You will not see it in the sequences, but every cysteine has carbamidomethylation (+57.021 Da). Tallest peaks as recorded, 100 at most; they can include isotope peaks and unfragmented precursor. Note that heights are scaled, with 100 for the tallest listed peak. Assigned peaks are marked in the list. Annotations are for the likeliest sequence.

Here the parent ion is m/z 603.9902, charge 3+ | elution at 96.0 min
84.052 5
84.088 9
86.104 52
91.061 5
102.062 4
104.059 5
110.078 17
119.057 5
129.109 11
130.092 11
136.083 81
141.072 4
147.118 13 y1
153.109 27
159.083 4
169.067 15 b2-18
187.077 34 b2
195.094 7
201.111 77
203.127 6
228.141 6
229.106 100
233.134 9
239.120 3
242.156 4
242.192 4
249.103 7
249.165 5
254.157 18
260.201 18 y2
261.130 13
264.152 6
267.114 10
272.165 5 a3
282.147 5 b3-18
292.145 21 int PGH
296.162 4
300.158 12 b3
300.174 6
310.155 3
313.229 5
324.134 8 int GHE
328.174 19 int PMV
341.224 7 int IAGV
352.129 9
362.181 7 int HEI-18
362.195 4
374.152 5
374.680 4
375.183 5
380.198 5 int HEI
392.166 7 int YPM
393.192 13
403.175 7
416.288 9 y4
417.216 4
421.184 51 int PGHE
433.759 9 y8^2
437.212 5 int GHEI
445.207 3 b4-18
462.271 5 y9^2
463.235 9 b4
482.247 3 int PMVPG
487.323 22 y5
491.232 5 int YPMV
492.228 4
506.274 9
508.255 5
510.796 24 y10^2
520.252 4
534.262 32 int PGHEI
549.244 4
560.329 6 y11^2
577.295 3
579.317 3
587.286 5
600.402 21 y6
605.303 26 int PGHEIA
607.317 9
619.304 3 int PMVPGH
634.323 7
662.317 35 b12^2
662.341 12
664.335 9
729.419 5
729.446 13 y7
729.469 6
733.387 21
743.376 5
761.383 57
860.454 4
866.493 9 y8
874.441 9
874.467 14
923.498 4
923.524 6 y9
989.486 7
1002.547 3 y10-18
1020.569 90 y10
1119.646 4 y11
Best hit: EGIYPMVPGHEIAGVIK, almost certain
Modifications: none
Molecular formula: C83H132N20O23S
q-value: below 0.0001

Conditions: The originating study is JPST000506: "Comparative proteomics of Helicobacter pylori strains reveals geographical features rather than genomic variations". Recorded for this sample: organism: Helicobacter pylori. The digest was prepared with trypsin.